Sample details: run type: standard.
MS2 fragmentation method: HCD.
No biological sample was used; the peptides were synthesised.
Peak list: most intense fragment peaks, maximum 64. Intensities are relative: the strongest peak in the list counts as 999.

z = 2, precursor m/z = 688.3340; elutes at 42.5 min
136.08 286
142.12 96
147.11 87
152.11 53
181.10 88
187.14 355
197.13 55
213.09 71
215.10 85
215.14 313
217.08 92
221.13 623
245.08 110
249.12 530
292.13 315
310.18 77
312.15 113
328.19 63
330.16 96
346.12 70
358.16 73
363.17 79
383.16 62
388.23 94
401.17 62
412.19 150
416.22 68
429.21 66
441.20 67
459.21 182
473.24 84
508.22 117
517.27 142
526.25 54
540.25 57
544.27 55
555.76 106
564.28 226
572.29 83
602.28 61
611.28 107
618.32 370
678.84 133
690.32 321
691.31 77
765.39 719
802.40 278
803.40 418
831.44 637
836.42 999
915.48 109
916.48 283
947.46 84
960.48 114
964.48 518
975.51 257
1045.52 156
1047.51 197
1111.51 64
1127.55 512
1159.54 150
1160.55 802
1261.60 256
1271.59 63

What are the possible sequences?
1. TFYQAFTEAAAR, probability 0.99

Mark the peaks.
{"immonium Y": 136.08, "a2": 221.13, "b2": 249.12, "int YQ": 292.13, "int YQA": 363.17, "y4": 388.23, "b3": 412.19, "y5": 517.27, "b4": 540.25, "y10-17^2": 555.76, "y10^2": 564.28, "b5": 611.28, "y6": 618.32, "y7": 765.39, "y8": 836.42, "y9-17": 947.46, "y9": 964.48, "y10": 1127.55}